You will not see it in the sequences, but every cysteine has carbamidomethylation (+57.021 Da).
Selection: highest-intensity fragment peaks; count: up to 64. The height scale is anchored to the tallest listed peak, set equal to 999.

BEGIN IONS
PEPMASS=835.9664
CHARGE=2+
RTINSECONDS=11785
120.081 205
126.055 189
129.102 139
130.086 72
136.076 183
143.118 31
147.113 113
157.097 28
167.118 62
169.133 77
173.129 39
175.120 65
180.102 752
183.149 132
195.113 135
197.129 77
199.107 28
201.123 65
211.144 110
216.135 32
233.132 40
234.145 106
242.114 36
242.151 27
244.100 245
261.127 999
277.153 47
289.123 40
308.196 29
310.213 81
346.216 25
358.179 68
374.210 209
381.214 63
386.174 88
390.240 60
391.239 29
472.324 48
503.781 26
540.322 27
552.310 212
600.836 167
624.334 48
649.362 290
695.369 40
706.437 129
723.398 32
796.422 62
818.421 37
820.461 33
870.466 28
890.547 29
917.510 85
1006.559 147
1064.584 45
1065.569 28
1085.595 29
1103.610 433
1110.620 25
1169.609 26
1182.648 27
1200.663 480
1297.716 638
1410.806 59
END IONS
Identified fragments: [(261.127, "b2"), (1297.716, "y13"), (1200.663, "y12"), (1103.610, "y11"), (649.362, "y13^2+"), (552.310, "y11^2+"), (374.210, "b3"), (120.081, "immonium F"), (600.836, "y12^2+"), (1006.559, "y10"), (129.102, "y1-H2O"), (195.113, "internal PP"), (183.149, "internal LP-CO"), (147.113, "y1"), (211.144, "internal LP"), (234.145, "y2"), (310.213, "b3-CH4SO"), (197.129, "b2-CH4SO"), (130.086, "y1-NH3"), (358.179, "internal M[+15.9949]LP"), (381.214, "y3"), (796.422, "y8"), (167.118, "internal PP-CO"), (1410.806, "y14"), (624.334, "y6"), (233.132, "a2"), (695.369, "y7"), (216.135, "y2-H2O"), (1085.595, "y11-H2O"), (308.196, "internal LPP"), (157.097, "internal GV"), (1182.648, "y12-H2O"), (503.781, "y10^2+"), (346.216, "a3")]
Best hit: LM[+15.9949]LPPPPLTASGVFSK (prob. 0.99)
Modifications: oxidation on M2 | Elemental formula: C78H127N17O21S | Calculated mass: 1669.9113 Da | Precursor mass error: +4.1 ppm | Intensity explained: 68% | Source protein: DNA ligase 1 (LIG1, P18858) | Residues the ladder does not order: L1-M2, P7-L8, S11-V13

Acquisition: Source species: Homo sapiens. Recorded for this sample: material: cell line; strain: JHOS4. The protease here was trypsin. The data were collected using HCD fragmentation.